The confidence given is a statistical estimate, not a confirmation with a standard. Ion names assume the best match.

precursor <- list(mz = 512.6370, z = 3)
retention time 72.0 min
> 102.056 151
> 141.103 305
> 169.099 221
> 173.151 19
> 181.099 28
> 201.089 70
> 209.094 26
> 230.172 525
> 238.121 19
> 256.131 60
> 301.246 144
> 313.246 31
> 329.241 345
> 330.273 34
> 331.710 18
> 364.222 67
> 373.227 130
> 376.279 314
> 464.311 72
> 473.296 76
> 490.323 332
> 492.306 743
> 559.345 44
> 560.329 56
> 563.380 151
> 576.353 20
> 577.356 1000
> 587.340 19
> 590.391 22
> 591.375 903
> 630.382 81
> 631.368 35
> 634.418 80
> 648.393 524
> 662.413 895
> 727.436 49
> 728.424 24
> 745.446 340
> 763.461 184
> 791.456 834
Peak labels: 376.279 -> y1; 490.323 -> y2; 577.356 -> y3; 648.393 -> y4; 745.446 -> y5; 373.227 -> y5(2+); 329.241 -> b1; 492.306 -> b2; 591.375 -> b3; 662.413 -> b4; 791.456 -> b5; 473.296 -> y2-NH3; 559.345 -> y3-H2O; 560.329 -> y3-NH3; 630.382 -> y4-H2O; 631.368 -> y4-NH3; 727.436 -> y5-H2O; 728.424 -> y5-NH3; 364.222 -> y5-H2O(2+); 301.246 -> a1; 464.311 -> a2; 563.380 -> a3; 634.418 -> a4; 763.461 -> a5; 141.103 -> int. PA-CO; 169.099 -> int. PA; 201.089 -> int. AE; 238.121 -> int. PAS-H2O; 256.131 -> int. PAS; 102.056 -> imm. E; 230.172 -> intact tag
Likeliest peptide: (tmt)-VYVAEPASNK(tmt)
Probability correct: 99%
Next best: none found
Molecular formula: C64[13C]8H116N14[15N]2O20; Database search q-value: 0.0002; Protein match: 4Fe-4S ferredoxin iron-sulfur binding domain protein (Dhaf_3360, B8G2M8); Residues: 85-94; Protein's organism: Desulfitobacterium hafniense; Measured neutral mass: 1534.889 Da; Residues whose order the peaks leave open: none

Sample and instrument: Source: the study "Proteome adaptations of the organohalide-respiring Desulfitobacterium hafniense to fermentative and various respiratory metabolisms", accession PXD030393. Biological source: Desulfitobacterium hafniense DCB-2. Conditions of this sample: strain: DCB-2; material: cells; extract: OFF-Gel peptide fraction; fraction: 02. Enzyme: trypsin. Acquisition: HCD on Orbitrap Fusion Lumos.